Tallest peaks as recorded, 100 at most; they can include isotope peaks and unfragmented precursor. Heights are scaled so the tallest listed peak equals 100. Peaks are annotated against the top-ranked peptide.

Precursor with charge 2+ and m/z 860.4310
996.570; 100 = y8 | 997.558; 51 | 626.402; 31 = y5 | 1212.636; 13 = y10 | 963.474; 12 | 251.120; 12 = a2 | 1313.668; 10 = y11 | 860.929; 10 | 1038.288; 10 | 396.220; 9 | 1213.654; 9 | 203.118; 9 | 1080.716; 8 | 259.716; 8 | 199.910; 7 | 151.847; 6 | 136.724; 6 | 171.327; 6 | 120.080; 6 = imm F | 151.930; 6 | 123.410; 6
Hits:
#1 FMQTTDPSWPQIIR (strong, 90%)
PTMs: none
Elemental formula: C78H118N20O22S
Calculated monoisotopic mass: 1718.8450 Da
Matched intensity: 51%
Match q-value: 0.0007
Source protein: FAD synthase (LOC113495247, A0A7E5VMX8)
Protein's organism: Trichoplusia ni
Order taken from the database: F1-Q3, T5-D6, P7-W9, P10-R14

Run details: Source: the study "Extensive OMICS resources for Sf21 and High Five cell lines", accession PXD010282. The study covers Spodoptera frugiperda and Trichoplusia ni. Conditions of this sample: strain: High Five; material: cells; extract: tryptic peptides, high pH reversed-phase prefractionated; method: MaxQuant Andromeda peak list, HCD FTMS. Protease for the digest: trypsin. Note that fragments of known charge are reported as if singly charged.